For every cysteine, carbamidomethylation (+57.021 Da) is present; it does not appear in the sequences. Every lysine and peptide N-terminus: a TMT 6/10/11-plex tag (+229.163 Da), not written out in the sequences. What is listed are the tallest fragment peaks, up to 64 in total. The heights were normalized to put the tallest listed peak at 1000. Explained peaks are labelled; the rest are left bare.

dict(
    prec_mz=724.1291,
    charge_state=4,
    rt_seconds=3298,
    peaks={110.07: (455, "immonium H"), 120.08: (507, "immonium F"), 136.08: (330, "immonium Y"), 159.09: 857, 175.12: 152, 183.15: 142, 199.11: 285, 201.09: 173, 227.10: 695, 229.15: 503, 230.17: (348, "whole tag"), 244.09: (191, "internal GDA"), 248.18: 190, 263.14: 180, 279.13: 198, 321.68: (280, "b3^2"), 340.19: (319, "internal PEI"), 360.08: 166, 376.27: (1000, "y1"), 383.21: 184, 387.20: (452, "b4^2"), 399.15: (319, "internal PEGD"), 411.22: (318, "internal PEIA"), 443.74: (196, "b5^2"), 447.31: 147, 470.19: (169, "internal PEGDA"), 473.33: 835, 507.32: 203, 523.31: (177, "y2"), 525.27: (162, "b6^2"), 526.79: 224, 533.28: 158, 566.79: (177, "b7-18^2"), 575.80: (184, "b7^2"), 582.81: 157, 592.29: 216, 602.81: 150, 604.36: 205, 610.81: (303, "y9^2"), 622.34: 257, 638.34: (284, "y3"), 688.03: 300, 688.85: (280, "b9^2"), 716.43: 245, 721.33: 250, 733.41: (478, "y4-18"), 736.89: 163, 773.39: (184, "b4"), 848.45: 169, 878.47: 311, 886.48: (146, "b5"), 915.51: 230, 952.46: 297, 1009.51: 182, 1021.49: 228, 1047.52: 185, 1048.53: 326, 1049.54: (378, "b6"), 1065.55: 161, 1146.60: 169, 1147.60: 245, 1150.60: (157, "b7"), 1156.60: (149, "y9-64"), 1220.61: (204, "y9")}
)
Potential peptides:
  HFQMIYTPEIALPEGDALDM(+15.99)K: very high, 98%
Mods: oxidation on M20
Formula: C125[13C]8H207N27[15N]2O38S2
Share of listed intensity explained: 46%
Bonds covered: 10 of 20
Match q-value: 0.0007
Protein: DUF4198 domain-containing protein (DQK91_18590, A0A6P1ZCS2)
Protein positions: 21-41
Species: Oceanidesulfovibrio marinus
Precursor neutral mass: 2892.487 Da
Cleavage: one end was not made by the enzyme
Stretches of unproven order: H1-Q3, P8-E9, I10-L12, P13-L18

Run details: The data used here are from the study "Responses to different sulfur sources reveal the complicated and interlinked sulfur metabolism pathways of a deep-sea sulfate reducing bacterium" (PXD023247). In terms of species, the sample is from Oceanidesulfovibrio marinus. The peptides come from proteins digested with trypsin. Acquired on Q Exactive Plus with HCD.